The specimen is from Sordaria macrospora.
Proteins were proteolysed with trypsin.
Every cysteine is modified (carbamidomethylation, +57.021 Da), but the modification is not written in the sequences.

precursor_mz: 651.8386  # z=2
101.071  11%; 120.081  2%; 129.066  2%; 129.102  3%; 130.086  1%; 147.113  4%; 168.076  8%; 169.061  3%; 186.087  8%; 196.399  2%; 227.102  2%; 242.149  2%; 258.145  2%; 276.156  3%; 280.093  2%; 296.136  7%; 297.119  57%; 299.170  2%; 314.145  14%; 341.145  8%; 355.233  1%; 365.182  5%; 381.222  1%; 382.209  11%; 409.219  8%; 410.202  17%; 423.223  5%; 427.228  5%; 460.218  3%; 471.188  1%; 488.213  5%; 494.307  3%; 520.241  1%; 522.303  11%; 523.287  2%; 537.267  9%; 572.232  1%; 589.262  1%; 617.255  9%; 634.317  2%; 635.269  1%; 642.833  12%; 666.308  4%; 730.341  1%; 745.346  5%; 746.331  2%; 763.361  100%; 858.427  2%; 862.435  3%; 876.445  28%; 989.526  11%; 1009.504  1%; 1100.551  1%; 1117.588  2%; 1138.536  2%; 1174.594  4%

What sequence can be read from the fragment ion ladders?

The uncharged mass of the precursor at m/z 651.8386 (2+) is 1301.663 Da.

y series, C-terminal end first, starting from the mass of water plus a proton (19.018):
y1 147.113: +128.095 = K
y2 276.156: +129.043 = E
y3 423.223: +147.067 = F
y4 537.267: +114.044 = N
y5 666.308: +129.041 = E
y6 763.361: +97.053 = P
y7 876.445: +113.084 = L/I
y8 989.526: +113.081 = L/I
y9 1117.588: +128.062 = Q
Gap between the last y ion and the whole peptide (MH+): 185.08 = a gap that could be A + N, or G + Q

The b-ion series, read from the N-terminus, with a start of 1.007 (one proton):
b2 186.087: +185.080 = a gap that could be A + N, or G + Q
b3 314.145: +128.058 = Q
b4 427.228: +113.083 = L/I

These steps get as far as {185.080}QLLPENFEK, leaving the gaps open. Leu and Ile weigh the same, so both are written L.

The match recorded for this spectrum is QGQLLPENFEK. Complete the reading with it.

185.080 = QG (calculated 185.080)
Peptide mass: 1301.662 Da (calculated).

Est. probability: 0.99
Assigned peaks:
ion	m/z
y1 +K	147.113
y2 +E	276.156
y3 +F	423.223
y4 +N	537.267
y5 +E	666.308
y6 +P	763.361
y7 +L	876.445
y8 +L	989.526
y9 +Q	1117.588
b2 +QG	186.087
b3 +Q	314.145
b4 +L	427.228
y1-H2O	129.102
y1-NH3	130.086
y2-H2O	258.145
y4-NH3	520.241
y6-H2O	745.346
y6-NH3	746.331
y7-H2O	858.427
y9-NH3	1100.551
b2-H2O	168.076
b2-NH3	169.061
b3-H2O	296.136
b3-NH3	297.119
b4-H2O	409.219
b4-NH3	410.202
b5-H2O	522.303
b5-NH3	523.287
b8-H2O	862.435
b9-H2O	1009.504
a1	101.071
prec-H2O++	642.833
internal PE	227.102
internal QL	242.149
internal GQL	299.170
internal PEN	341.145
internal QLL	355.233
internal PENF	488.213
internal PENFE	617.255
Imm-F	120.081